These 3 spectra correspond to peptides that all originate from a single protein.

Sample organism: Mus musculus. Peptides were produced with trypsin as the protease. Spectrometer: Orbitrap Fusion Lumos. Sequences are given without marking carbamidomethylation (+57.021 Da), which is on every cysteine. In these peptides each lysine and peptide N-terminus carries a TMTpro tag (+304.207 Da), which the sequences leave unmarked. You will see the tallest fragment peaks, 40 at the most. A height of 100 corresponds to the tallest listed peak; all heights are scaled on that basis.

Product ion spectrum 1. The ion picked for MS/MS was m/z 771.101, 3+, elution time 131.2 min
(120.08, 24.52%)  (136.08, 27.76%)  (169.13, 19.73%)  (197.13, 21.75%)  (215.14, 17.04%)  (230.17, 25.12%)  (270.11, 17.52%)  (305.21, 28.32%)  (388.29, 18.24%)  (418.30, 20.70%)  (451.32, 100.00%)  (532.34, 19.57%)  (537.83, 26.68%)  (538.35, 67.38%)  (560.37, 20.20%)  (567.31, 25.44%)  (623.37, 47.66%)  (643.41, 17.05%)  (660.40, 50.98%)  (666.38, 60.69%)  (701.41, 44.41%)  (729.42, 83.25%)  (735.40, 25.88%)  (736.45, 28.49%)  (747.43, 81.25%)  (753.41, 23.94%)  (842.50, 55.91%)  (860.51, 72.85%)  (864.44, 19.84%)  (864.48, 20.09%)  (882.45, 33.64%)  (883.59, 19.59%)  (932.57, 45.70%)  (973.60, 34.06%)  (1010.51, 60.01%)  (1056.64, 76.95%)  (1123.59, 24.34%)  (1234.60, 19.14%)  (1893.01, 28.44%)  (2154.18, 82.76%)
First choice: NLQSLITLMEYYSK
Estimated confidence: 98%
Assigned peaks: 451.32: y1+, 538.35: y2+, 701.41: y3+, 864.48: y4+, 532.34: b2+, 660.40: b3+, 747.43: b4+, 860.51: b5+, 973.60: b6+, 729.42: b4-H2O+, 842.50: b5-H2O+, 1056.64: b7-H2O+, 197.13: internal-IT-H2O, 215.14: internal-IT, 136.08: imm Y, 305.21: whole tag

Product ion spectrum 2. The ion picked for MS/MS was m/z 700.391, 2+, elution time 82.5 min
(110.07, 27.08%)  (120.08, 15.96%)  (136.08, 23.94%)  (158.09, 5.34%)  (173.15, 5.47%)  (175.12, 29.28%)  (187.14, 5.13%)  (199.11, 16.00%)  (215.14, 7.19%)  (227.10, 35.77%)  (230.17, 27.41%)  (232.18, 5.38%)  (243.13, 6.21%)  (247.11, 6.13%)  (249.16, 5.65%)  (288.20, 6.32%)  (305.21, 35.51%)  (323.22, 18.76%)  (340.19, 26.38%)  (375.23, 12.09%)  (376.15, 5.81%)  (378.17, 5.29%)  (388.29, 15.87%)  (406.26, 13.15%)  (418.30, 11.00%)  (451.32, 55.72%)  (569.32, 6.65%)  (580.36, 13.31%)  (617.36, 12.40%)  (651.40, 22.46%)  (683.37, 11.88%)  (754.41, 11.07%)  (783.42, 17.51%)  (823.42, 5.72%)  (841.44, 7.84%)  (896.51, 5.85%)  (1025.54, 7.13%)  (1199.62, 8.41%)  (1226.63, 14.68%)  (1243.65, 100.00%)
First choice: TTFEIEISR
Estimated confidence: 99%
Assigned peaks: 175.12: y1+, 375.23: y3+, 617.36: y5+, 406.26: b1+, 783.42: b4+, 896.51: b5+, 1025.54: b6+, 158.09: y1-NH3+, 120.08: imm F, 305.21: whole tag

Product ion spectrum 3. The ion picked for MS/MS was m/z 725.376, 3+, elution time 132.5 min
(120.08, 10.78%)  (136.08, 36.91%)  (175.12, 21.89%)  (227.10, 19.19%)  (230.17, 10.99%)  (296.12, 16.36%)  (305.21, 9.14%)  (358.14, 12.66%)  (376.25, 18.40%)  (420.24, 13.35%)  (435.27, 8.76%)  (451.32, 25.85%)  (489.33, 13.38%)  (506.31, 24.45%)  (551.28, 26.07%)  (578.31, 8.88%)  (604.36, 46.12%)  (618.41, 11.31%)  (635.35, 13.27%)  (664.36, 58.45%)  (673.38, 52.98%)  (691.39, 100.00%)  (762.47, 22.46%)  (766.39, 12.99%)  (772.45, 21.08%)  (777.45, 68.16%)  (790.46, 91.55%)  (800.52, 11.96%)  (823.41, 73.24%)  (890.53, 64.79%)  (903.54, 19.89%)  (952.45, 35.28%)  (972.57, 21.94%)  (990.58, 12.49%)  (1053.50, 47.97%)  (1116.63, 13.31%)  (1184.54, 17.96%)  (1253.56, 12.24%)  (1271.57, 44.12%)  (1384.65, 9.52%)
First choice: ALDSVISMTEGMEAFLR
Estimated confidence: 99%
Assigned peaks: 175.12: y1+, 435.27: y3+, 506.31: y4+, 635.35: y5+, 766.39: y6+, 823.41: y7+, 952.45: y8+, 1053.50: y9+, 1184.54: y10+, 1271.57: y11+, 1384.65: y12+, 376.25: b1+, 489.33: b2+, 604.36: b3+, 691.39: b4+, 790.46: b5+, 903.54: b6+, 990.58: b7+, 1253.56: y11-H2O+, 673.38: b4-H2O+, 772.45: b5-H2O+, 972.57: b7-H2O+, 762.47: a5+, 120.08: imm F, 305.21: whole tag

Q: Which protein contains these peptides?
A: Protein virilizer homolog (Virma, A2AIV2).